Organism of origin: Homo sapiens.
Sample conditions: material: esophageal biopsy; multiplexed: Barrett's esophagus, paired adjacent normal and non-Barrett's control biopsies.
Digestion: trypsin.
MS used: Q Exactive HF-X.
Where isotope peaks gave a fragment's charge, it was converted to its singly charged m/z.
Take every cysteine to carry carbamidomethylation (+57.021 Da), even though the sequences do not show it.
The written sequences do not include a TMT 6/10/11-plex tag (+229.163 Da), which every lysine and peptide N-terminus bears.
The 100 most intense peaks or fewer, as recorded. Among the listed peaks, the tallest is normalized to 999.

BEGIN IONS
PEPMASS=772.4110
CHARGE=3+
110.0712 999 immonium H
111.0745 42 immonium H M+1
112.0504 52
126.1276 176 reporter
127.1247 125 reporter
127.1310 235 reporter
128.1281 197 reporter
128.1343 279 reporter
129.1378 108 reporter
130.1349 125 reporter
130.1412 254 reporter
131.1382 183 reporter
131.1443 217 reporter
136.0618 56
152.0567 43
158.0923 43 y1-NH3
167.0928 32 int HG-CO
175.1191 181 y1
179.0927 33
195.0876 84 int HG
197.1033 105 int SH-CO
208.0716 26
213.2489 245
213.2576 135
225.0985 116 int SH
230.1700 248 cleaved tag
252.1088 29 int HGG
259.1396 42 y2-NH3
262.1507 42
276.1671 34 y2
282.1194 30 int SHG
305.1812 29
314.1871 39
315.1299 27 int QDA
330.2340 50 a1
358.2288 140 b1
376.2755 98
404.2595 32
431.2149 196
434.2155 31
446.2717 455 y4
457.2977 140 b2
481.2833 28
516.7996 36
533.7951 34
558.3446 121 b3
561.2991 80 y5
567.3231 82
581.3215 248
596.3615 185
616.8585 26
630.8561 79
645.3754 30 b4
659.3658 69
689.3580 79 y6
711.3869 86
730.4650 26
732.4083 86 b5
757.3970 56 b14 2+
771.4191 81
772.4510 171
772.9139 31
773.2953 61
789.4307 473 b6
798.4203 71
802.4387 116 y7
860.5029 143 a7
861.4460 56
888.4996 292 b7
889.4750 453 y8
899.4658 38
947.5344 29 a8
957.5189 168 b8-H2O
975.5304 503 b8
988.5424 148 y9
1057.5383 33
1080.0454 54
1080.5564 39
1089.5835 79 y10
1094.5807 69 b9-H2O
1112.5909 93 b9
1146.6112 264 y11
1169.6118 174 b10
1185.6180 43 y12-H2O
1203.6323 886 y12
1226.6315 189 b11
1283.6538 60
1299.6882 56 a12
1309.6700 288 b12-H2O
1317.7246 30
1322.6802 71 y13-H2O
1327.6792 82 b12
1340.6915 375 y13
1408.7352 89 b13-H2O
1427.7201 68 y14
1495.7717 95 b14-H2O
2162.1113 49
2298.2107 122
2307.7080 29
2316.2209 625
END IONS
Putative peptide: QVTSSGVSHGGTVSLQDAVTR (0.99)
Elemental formula: C93[13C]4H164N29[15N]O35; Explained intensity: 75%; Backbone bonds with an ion: 19 of 20; Protein: SUN domain-containing protein 1 (SUN1, O94901); Protein positions: 110-130; Organism: Homo sapiens; Precursor neutral mass: 2314.211 Da